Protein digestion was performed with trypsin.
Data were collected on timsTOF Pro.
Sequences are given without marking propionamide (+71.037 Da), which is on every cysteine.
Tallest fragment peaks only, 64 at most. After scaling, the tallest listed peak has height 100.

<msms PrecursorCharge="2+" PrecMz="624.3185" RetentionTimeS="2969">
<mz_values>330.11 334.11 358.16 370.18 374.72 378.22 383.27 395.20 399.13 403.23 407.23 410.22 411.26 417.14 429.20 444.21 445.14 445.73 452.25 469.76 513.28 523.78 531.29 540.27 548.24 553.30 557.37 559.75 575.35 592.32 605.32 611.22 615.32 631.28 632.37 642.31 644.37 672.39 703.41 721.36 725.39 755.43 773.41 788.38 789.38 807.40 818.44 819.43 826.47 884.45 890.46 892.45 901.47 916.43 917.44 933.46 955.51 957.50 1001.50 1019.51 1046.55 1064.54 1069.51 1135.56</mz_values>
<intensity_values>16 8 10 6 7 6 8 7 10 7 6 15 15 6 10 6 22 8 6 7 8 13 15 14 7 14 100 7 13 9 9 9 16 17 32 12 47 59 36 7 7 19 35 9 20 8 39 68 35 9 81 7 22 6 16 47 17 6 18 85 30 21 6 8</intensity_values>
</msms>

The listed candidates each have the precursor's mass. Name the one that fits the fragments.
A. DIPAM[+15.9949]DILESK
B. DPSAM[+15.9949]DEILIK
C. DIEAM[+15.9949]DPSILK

Answer: C

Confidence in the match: firm
Fragment ions: 557.37 y5, 1019.51 y9, 890.46 y8, 819.43 y7, 672.39 y6, 826.47 y8-CH4SO, 755.43 y7-CH4SO, 1001.50 y9-H2O, 955.51 y9-CH4SO, 411.26 int(PSIL), 410.22 y7++, 358.16 b3, 429.20 b4, 445.73 y8++, 334.11 int(AM[+15.9949]D)